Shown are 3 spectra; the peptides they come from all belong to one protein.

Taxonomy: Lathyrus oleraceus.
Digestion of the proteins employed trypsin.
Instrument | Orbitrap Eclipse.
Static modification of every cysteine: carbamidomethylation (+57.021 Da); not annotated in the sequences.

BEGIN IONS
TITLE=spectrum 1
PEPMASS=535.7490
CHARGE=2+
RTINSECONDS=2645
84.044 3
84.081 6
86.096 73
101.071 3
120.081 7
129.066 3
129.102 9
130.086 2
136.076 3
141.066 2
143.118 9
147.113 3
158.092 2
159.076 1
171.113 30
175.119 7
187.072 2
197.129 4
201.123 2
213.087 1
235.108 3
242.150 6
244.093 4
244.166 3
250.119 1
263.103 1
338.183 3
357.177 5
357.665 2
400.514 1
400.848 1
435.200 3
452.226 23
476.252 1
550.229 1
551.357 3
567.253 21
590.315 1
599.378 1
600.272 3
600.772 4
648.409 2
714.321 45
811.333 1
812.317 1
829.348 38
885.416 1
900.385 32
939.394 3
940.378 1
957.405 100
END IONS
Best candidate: IGADFDNYR
Est. probability: 99%
Lower-ranked matches: -
Matched peaks: 957.405 (y8), 86.096 (L/I immonium), 714.321 (y5), 829.348 (y6), 900.385 (y7), 171.113 (b2), 452.226 (y3), 567.253 (y4), 143.118 (a2), 120.081 (F immonium), 175.119 (y1), 242.150 (b3), 357.177 (b4), 244.093 (int(GAD)), 136.076 (Y immonium), 101.071 (int(GA-CO)), 338.183 (y2), 129.066 (int(GA)), 235.108 (int(DF-CO)), 939.394 (y8-H2O), 435.200 (y3-NH3), 357.665 (y5++), 158.092 (y1-NH3), 187.072 (int(AD)), 811.333 (y6-H2O), 812.317 (y6-NH3), 159.076 (int(AD-CO)), 940.378 (y8-NH3), 263.103 (int(DF)), 550.229 (y4-NH3)

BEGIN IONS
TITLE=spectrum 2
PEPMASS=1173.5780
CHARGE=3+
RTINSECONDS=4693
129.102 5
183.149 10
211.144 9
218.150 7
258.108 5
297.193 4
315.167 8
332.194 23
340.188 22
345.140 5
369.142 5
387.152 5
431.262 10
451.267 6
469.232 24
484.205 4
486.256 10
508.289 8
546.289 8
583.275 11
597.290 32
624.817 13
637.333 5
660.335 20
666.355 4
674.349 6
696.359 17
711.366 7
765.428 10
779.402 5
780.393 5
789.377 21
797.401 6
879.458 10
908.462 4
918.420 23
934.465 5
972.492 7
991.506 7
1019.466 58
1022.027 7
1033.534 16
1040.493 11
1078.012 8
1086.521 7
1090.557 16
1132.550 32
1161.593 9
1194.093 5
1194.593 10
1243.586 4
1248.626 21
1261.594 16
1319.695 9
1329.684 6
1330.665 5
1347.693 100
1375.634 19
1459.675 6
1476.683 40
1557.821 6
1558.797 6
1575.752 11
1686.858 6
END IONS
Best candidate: VSAGPGPAKPEQEVPLEEQVTNEITEENDVNAK
Est. probability: 99%
Lower-ranked matches: -
Matched peaks: 1347.693 (b14), 1019.466 (y9), 1476.683 (y13), 597.290 (int(PLEEQ)), 1132.550 (y10), 469.232 (int(PLEE)), 332.194 (y3), 918.420 (y8), 340.188 (int(PLE)), 1248.626 (b13), 789.377 (y7), 660.335 (y6), 1375.634 (y12), 696.359 (int(PLEEQV)), 1261.594 (y11), 624.817 (b13++), 1575.752 (y14), 583.275 (int(PEQEV)), 431.262 (y4), 183.149 (int(PL-CO)), 765.428 (b9), 1194.593 (b23++ iso1), 1319.695 (a14), 211.144 (int(PL)), 546.289 (y5), 315.167 (b4), 1078.012 (y19-NH3++), 972.492 (b19++), 1086.521 (y19++), 1022.027 (b20++), 218.150 (y2), 1329.684 (b14-H2O), 674.349 (b14++), 451.267 (int(PGPAK)), 1557.821 (b16), 1330.665 (b14-NH3), 637.333 (b8), 387.152 (int(EQE)), 369.142 (int(EQE-H2O)), 258.108 (int(EQ)), 129.102 (y1-H2O), 1194.093 (b23++), 345.140 (int(TNE)), 484.205 (int(PEQE)), 1243.586 (y11-H2O), 297.193 (int(PAK)), 908.462 (b18++)

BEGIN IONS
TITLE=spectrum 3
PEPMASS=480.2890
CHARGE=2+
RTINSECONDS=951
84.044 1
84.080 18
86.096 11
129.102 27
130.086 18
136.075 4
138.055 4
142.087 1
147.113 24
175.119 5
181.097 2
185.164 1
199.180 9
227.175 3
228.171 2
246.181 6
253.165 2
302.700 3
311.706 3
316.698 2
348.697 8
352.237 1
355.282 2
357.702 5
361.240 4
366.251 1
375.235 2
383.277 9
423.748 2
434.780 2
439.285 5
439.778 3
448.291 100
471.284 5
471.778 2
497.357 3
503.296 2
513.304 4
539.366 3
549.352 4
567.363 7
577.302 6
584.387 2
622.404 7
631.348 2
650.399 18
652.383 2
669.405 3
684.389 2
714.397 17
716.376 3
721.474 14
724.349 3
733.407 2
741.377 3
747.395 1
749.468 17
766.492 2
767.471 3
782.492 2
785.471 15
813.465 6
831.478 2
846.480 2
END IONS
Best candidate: LLRPSM[Oxidation]VK
Est. probability: 99%
Lower-ranked matches: -
Matched peaks: 448.291 (precursor-CH4SO++), 129.102 (y1-H2O), 147.113 (y1), 130.086 (y1-NH3), 650.399 (b6-CH4SO), 84.080 (K-NH3 immonium), 714.397 (b6), 749.468 (b7-CH4SO), 785.471 (a7), 86.096 (L/I immonium), 383.277 (b3), 199.180 (a2), 348.697 (b6-H2O++), 567.363 (b5), 246.181 (y2), 577.302 (y5), 813.465 (b7), 357.702 (b6++), 471.284 (precursor-H2O++), 513.304 (y5-CH4SO), 549.352 (b5-H2O), 227.175 (b2), 716.376 (y6-NH3), 669.405 (y6-CH4SO), 539.366 (a5), 471.778 (precursor-NH3++), 782.492 (y7-CH4SO), 355.282 (a3), 733.407 (y6), 228.171 (y2-H2O), 423.748 (y7++), 846.480 (y7), 366.251 (b3-NH3)

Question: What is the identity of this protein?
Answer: GrpE protein homolog (KIW84_032845, A0A9D4XVC0, Pisum sativum).

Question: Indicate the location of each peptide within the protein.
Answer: IGADFDNYR (166-174), LLRPSMVK (285-292), VSAGPGPAKPEQEVPLEEQVTNEITEENDVNAK (293-325).

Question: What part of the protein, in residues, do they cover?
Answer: 15%, that is 50 of 329 residues.